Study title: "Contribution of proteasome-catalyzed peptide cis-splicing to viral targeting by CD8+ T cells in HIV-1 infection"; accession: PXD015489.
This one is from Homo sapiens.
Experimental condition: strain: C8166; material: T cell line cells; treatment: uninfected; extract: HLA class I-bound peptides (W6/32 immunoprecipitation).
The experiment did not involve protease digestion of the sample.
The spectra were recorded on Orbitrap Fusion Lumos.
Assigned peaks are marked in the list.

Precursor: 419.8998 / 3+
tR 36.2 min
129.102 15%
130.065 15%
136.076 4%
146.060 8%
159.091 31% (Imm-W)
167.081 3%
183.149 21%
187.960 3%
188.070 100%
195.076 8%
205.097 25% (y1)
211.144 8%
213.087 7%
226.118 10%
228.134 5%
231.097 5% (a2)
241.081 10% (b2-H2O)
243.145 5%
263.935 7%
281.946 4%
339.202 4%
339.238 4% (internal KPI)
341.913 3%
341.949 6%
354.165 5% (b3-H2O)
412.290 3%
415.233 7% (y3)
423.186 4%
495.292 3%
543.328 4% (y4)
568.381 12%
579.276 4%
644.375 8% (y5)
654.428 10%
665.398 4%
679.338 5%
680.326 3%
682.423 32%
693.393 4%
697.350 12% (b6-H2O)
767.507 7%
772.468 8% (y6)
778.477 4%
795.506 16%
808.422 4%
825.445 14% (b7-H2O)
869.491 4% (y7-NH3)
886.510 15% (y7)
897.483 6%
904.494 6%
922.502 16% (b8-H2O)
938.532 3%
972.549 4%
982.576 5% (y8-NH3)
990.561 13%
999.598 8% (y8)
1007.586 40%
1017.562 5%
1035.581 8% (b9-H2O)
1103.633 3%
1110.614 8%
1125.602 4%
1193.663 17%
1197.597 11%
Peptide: EELNKTKPIW
Estimated probability: 99%
Alternatives: nothing close
PTMs: none | Chemical formula: C58H92N14O17 | Calculated mass: 1256.6765 Da | Share of listed intensity explained: 29% | Observed mass: 1256.678 Da | Residues the ladder does not order: P8-I9